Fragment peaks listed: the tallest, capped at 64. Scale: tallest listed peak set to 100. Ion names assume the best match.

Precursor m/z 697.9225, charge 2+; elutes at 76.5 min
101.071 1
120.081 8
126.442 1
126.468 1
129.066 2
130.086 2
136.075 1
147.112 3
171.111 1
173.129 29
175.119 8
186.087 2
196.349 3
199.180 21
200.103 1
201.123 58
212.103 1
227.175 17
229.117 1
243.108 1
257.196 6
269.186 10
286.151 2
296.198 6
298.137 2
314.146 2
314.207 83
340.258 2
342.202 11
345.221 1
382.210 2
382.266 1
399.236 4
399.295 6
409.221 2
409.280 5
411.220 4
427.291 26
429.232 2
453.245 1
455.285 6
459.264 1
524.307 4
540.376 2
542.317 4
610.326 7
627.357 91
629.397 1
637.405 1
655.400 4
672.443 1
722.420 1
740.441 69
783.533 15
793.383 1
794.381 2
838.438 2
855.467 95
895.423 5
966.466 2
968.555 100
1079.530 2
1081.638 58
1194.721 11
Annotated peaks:
175.119: y1 +R
345.221: y3 +GI
459.264: y4 +N
627.357: y6 +PA
740.441: y7 +L
855.467: y8 +D
968.555: y9 +I
1081.638: y10 +I
1194.721: y11 +I
201.123: b2 +SI
314.207: b3 +I
427.291: b4 +I
540.376: b5 +I
655.400: b6 +D
610.326: y6-NH3
838.438: y8-NH3
296.198: b3-H2O
409.280: b4-H2O
173.129: a2
399.295: a4
171.111: internal GI
186.087: internal AN
199.180: internal II-CO
227.175: internal II
229.117: internal ID
243.108: internal ANG
340.258: internal III
342.202: internal IID
453.245: internal PANGI
455.285: internal IIID
Top hit: SIIIIDLPANGIR [near certain]
Share of listed intensity explained: 88%
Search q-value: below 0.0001
Protein match: Uncharacterized protein (SMACR_00206, A0A8S9A4A3)
Location: 62-74
Species: Sordaria macrospora
Residues whose order the peaks leave open: S1-I2, P8-A9, G11-I12

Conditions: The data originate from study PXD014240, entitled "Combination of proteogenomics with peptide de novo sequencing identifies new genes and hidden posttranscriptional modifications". The sample comes from Sordaria macrospora. Conditions of this sample: strain: R19027 (wild type); genotype: wild type; genome: PRJNA391581; material: mycelium; time: 7 days; medium: BMM liquid medium; method: trypsin digestion, pH 8. Proteins were proteolysed with trypsin.